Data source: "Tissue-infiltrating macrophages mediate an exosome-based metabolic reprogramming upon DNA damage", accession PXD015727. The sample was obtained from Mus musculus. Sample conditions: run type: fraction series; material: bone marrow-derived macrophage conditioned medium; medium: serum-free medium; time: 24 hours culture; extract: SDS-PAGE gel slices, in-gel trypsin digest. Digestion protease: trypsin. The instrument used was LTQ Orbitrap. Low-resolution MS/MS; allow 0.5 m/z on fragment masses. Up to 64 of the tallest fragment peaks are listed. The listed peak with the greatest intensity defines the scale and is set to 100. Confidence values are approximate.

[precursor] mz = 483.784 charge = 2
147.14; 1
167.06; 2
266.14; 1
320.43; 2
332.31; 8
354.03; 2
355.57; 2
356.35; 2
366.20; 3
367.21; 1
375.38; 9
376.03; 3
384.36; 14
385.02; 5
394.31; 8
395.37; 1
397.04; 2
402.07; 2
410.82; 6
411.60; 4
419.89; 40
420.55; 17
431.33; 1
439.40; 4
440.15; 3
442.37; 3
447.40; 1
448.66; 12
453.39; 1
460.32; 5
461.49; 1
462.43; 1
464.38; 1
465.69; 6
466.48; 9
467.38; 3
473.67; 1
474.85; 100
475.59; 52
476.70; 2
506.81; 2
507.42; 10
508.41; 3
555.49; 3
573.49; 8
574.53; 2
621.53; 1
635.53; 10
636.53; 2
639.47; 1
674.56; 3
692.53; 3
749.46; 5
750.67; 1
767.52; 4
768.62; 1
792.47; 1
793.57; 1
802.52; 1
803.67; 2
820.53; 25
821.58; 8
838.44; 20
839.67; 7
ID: AGAH(cam)LKGGAK
Match confidence: probable, 85%
Next best: something else (unlikely, 15%)
Modified residues: carbamidomethylation on H4
Formula: C41H71N15O12
Cleavages seen: 9 of 9
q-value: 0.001
Order not fixed by the main ion series: none
Peak assignments:
y4 332.31
a4 366.20
b8 2+ 375.38
y7 2+ 384.36
b4 394.31
b4 isotope 395.37
y8 2+ 419.89
y5-H2O 442.37
y9 2+ 448.66
y5 460.32
y5 isotope 461.49
parent-H2O 2+ 474.85
b5 507.42
b5 isotope 508.41
y6-H2O 555.49
y6 573.49
y6 isotope 574.53
b6 635.53
b6 isotope 636.53
b7-H2O 674.56
b7 692.53
b8 749.46
y7 767.52
y7 isotope 768.62
b9 820.53
y8 838.44